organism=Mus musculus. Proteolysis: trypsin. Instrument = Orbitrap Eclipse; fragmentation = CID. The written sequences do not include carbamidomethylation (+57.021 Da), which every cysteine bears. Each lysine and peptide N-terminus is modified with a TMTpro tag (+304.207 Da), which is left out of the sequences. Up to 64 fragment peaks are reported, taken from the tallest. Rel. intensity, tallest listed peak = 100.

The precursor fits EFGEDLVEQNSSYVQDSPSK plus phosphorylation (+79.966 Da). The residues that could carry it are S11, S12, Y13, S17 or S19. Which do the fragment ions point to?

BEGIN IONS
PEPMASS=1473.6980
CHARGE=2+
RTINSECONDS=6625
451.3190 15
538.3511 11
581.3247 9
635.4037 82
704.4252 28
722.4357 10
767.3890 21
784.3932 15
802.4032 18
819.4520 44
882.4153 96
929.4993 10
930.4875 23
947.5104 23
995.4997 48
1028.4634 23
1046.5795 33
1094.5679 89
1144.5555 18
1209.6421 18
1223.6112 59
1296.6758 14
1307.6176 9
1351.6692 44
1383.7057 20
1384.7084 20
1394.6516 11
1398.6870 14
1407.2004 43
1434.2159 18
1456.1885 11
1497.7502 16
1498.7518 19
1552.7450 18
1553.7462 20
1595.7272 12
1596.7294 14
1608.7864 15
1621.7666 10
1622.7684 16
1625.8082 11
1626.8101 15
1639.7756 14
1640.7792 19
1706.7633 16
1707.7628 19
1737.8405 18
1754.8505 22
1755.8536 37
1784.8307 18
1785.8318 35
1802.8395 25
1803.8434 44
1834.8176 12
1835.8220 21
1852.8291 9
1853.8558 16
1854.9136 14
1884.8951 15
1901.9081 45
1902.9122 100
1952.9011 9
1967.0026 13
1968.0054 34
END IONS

Checked against y2 at 538.3511 and y3 at 635.4037: S17 fits, no fit for S19. The ion evidence from y4 at 802.4032, b13 at 1802.8395 and b14 at 1901.9081 matches a modified S17 and not a modification on Y13. The signal assigned to y4 at 802.4032, b13 at 1802.8395 and b14 at 1901.9081 is compatible with S17 and not with S12. Modification site S17, peptide EFGEDLVEQNSSYVQDS[+79.9663]PSK.

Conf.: 99%
Annotation:
m/z 1902.9122: b14 isotope
m/z 882.4153: b5
m/z 1094.5679: b7
m/z 635.4037: y3
m/z 1223.6112: b8
m/z 995.4997: b6
m/z 1901.9081: b14
m/z 1351.6692: b9
m/z 819.4520: y5-H3PO4
m/z 1803.8434: b13 isotope
m/z 1755.8536: y13-H3PO4 isotope
m/z 1785.8318: b13-H2O isotope
m/z 1046.5795: y7-H3PO4
m/z 704.4252: y4-H3PO4
m/z 1802.8395: b13
m/z 1028.4634: y6-NH3
m/z 947.5104: y6-H3PO4
m/z 1754.8505: y13-H3PO4
m/z 1835.8220: y13-H2O isotope
m/z 767.3890: b4
m/z 1384.7084: y10-H3PO4 isotope
m/z 1553.7462: b11 isotope
m/z 1383.7057: y10-H3PO4
m/z 1640.7792: b12 isotope
m/z 1707.7628: y12-NH3 isotope
m/z 1498.7518: y11-H3PO4 isotope
m/z 802.4032: y4
m/z 1784.8307: b13-H2O
m/z 1552.7450: b11
m/z 1209.6421: y8-H3PO4
m/z 1144.5555: y7
m/z 1622.7684: b12-H2O isotope
m/z 1497.7502: y11-H3PO4
m/z 1706.7633: y12-NH3
m/z 1626.8101: y12-H3PO4 isotope
m/z 784.3932: y4-H2O
m/z 1884.8951: b14-NH3
m/z 451.3190: y1
m/z 1296.6758: y9-H3PO4
m/z 1639.7756: b12
m/z 1596.7294: y11 isotope
m/z 1967.0026: y15-H3PO4
m/z 1834.8176: y13-H2O
m/z 1595.7272: y11
m/z 1625.8082: y12-H3PO4
m/z 538.3511: y2
m/z 1394.6516: y9
m/z 1621.7666: b12-H2O
m/z 1852.8291: y13
m/z 581.3247: b2
m/z 1307.6176: y8